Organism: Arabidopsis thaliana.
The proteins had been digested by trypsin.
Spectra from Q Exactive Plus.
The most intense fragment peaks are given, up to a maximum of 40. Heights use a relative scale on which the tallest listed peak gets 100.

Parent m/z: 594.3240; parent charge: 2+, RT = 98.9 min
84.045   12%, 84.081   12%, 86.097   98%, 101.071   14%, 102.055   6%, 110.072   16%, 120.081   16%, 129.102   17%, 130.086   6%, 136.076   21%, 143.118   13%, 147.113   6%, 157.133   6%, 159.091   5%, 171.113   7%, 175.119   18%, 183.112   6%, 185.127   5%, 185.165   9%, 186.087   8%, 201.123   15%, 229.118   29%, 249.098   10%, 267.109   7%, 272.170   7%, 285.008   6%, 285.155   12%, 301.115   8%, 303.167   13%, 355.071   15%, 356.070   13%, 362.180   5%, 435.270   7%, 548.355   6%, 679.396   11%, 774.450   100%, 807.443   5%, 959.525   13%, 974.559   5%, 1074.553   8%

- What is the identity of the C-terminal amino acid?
  Arginine, R.

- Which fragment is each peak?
  175.119 [y1 +R]; 435.270 [y3 +FI]; 548.355 [y4 +L]; 774.450 [y6 +PE]; 959.525 [y8 +GQ]; 1074.553 [y9 +D]; 229.118 [b2 +LD]; 201.123 [a2]; 186.087 [GQ internal]; 301.115 [DGQ internal]; 84.045 [immonium E-H2O]; 86.097 [immonium L/I]; 101.071 [immonium Q]; 102.055 [immonium E]; 120.081 [immonium F]

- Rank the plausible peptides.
  LDGQPELFIR (prob. 0.99)

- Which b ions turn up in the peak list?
  b2.

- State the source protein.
  Heat shock protein 90-1 (HSP90-1, P27323), residues 57 to 66 (shared; other genes: 4).

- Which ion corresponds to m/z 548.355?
  The peak at m/z 548.355 comes from y4, that is, the last 4 residues (LFIR), charge 1+.